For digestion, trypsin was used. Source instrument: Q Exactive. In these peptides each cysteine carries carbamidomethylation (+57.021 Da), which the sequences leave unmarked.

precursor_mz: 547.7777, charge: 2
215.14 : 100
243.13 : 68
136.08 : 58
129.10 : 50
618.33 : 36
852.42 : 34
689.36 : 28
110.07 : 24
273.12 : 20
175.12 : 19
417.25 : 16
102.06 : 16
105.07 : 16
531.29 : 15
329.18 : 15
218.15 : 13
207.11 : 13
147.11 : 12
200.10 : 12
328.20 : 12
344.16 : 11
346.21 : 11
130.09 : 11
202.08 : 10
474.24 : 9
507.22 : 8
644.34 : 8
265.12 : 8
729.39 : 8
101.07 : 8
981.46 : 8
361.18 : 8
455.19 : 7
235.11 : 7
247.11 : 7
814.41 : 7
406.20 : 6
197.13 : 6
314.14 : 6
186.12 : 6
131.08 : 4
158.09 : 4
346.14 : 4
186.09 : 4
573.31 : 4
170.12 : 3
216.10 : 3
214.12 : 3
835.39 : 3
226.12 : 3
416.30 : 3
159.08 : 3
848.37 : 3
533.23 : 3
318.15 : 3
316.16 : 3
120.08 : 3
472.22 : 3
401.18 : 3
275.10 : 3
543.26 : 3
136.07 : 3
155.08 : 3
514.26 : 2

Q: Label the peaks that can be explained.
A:
- 147.11: y1
- 218.15: y2
- 346.21: y3
- 417.25: y4
- 531.29: y5
- 618.33: y6
- 689.36: y7
- 852.42: y8
- 981.46: y9
- 243.13: b2
- 406.20: b3
- 129.10: y1-H2O
- 130.09: y1-NH3
- 328.20: y3-H2O
- 329.18: y3-NH3
- 514.26: y5-NH3
- 835.39: y8-NH3
- 215.14: a2
- 131.08: internal-AS-CO
- 158.09: internal-NA-CO
- 159.08: internal-AS
- 186.09: internal-NA
- 200.10: internal-AQ
- 202.08: internal-SN
- 207.11: internal-YA-CO
- 235.11: internal-YA
- 273.12: internal-ASN
- 314.14: internal-NAQ
- 344.16: internal-ASNA
- 401.18: internal-SNAQ
- 101.07: imm Q
- 102.06: imm E
- 136.08: imm Y

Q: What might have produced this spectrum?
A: IEYASNAQAK
Reliability: 0.99
Other contenders: none found

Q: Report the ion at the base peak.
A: The annotation at m/z 215.14 is a2, which stands for the first 2 residues (IE), charge 1+, minus CO.

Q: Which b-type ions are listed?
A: b2 and b3.